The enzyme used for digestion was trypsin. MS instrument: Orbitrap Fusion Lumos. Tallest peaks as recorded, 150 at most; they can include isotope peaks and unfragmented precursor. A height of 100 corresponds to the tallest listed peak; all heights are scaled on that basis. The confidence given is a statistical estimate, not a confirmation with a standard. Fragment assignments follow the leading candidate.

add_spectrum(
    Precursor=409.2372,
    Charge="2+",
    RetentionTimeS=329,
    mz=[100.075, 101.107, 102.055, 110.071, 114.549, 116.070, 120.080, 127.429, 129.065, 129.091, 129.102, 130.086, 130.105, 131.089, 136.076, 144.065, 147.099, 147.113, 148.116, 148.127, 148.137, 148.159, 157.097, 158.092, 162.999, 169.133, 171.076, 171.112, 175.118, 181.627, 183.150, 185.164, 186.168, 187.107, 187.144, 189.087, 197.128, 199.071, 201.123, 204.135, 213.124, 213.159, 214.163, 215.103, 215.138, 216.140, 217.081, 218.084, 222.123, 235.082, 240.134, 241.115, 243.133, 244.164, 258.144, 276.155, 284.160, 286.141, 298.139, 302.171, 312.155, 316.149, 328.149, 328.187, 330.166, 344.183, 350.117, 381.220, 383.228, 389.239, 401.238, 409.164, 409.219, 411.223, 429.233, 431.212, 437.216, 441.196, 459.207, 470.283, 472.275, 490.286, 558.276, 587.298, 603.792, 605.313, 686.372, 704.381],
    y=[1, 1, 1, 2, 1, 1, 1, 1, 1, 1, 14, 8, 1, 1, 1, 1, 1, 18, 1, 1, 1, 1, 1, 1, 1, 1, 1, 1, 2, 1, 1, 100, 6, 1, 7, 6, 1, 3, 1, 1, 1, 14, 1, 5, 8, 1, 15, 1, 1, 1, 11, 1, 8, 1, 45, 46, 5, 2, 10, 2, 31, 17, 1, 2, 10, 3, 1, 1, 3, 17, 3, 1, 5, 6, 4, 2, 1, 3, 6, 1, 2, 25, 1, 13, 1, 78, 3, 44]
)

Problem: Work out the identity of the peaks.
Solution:
* 147.113 = y1
* 276.155 = y2
* 389.239 = y3
* 490.286 = y4
* 605.313 = y5
* 704.381 = y6
* 213.159 = b2
* 328.187 = b3
* 429.233 = b4
* 129.102 = y1-H2O
* 130.086 = y1-NH3
* 258.144 = y2-H2O
* 472.275 = y4-H2O
* 587.298 = y5-H2O
* 686.372 = y6-H2O
* 344.183 = y6-NH3++
* 411.223 = b4-H2O
* 185.164 = a2
* 401.238 = a4
* 187.107 = int. VD-CO
* 187.144 = int. TI-CO
* 189.087 = int. DT-CO
* 197.128 = int. TI-H2O
* 199.071 = int. DT-H2O
* 215.103 = int. VD
* 215.138 = int. TI
* 217.081 = int. DT
* 243.133 = int. IE
* 298.139 = int. VDT-H2O
* 312.155 = int. DTI-H2O
* 316.149 = int. VDT
* 330.166 = int. DTI
* 459.207 = int. DTIE
* 101.107 = Imm-K
* 102.055 = Imm-E
* 130.105 = y1-H2O isotope
* 131.089 = y1-NH3 isotope
* 148.116 = y1 isotope
* 186.168 = a2 isotope
* 214.163 = b2 isotope
* 216.140 = int. TI isotope
* 218.084 = int. DT isotope

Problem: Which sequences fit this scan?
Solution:
- LVDTIEK (0.99)